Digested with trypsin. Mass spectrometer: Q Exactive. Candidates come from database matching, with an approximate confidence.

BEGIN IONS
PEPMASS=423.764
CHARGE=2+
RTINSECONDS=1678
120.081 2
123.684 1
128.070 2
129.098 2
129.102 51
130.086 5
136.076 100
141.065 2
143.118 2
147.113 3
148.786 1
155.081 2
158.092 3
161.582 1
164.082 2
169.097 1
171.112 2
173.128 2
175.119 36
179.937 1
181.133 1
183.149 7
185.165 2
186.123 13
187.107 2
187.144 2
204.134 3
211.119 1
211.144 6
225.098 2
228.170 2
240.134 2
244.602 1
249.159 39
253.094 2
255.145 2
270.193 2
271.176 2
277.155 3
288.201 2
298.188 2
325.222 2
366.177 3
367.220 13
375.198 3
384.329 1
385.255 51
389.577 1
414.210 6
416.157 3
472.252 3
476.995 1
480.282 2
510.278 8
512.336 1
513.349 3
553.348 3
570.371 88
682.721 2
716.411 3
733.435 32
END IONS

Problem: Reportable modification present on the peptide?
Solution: None to report.

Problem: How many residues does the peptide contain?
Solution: 7 residues in total.

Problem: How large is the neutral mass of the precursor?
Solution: 845.513 Da. Working: subtract the proton mass 1.00728 from the m/z, then multiply by 2.

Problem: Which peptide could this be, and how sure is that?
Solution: {"LYGKPIR": "99%"}

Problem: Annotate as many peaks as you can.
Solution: immonium Y (136.076) | y1-NH3 (158.092) | y1 (175.119) | int PI-CO (183.149) | int GK (186.123) | int PI (211.144) | a2 (249.159) | y2-H2O (270.193) | y2-NH3 (271.176) | b2 (277.155) | y2 (288.201) | y6++ (367.220) | y3 (385.255) | y4 (513.349) | y5-NH3 (553.348) | y5 (570.371) | y6-NH3 (716.411) | y6 (733.435)

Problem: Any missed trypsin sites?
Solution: Zero.

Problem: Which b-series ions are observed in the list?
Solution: b2.